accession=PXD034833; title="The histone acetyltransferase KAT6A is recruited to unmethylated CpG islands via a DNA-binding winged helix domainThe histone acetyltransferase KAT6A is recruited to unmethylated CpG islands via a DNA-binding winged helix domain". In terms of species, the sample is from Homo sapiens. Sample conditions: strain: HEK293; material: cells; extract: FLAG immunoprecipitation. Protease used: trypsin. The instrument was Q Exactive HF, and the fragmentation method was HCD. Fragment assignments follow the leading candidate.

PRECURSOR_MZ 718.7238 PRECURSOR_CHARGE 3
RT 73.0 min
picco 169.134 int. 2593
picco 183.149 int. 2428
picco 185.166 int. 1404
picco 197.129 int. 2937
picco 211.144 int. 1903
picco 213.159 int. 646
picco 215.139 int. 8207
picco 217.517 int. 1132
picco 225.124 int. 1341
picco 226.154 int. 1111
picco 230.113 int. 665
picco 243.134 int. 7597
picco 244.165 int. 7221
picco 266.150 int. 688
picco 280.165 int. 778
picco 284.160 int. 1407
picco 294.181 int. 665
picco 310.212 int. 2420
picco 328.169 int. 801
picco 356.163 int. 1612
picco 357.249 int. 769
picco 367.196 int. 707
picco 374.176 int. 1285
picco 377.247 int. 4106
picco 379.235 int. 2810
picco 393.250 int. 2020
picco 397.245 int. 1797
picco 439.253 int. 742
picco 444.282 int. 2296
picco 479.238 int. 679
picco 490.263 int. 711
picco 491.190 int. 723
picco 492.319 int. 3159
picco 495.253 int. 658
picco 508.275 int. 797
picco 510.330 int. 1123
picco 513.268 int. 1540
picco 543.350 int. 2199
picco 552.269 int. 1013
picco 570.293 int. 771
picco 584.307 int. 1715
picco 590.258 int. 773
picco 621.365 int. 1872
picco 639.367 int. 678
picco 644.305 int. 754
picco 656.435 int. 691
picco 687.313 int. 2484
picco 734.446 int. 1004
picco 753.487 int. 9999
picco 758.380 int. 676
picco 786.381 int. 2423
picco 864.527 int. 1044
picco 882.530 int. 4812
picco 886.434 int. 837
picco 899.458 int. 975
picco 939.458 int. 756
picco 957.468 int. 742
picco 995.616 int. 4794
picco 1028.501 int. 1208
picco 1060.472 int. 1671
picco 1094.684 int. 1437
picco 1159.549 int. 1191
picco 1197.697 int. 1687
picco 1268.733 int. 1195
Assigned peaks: [(169.134, "PV-28 internal"), (183.149, "PI-28 internal"), (185.166, "VI-28 internal"), (197.129, "PV internal"), (211.144, "PI internal"), (213.159, "VI internal"), (215.139, "a2"), (225.124, "b2-18"), (226.154, "y2-18"), (230.113, "TQ internal"), (243.134, "b2"), (244.165, "y2"), (266.150, "PVS-18 internal"), (284.160, "PVS internal"), (310.212, "PIV internal"), (328.169, "MPV internal"), (356.163, "b3-18"), (357.249, "y3"), (374.176, "b3"), (377.247, "y7^2"), (397.245, "PIVS internal"), (439.253, "VIEP internal"), (444.282, "y4"), (510.330, "PIVSI internal"), (513.268, "PVSTQ internal"), (543.350, "y5"), (570.293, "b5"), (584.307, "PVSTQA internal"), (656.435, "y6"), (753.487, "y7"), (758.380, "b7"), (864.527, "y8-18"), (882.530, "y8"), (886.434, "b8"), (939.458, "b9-18"), (957.468, "b9"), (995.616, "y9"), (1060.472, "b10"), (1094.684, "y10"), (1159.549, "b11"), (1197.697, "y11"), (1268.733, "y12")]
Peptide candidates:
1. EIMPVSTQACVIEPIVSIPK 99%
Modified residues: none; Error: +0.9 ppm; Share of listed intensity explained: 77%; Backbone bonds with an ion: 15 of 19; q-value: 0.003; Protein: Histone acetyltransferase KAT6A (KAT6A, Q92794); Protein positions: 1178-1197; Observed mass: 2153.150 Da; Order not fixed by the main ion series: E1-I2, P4-V5, S6-T7, P19-K20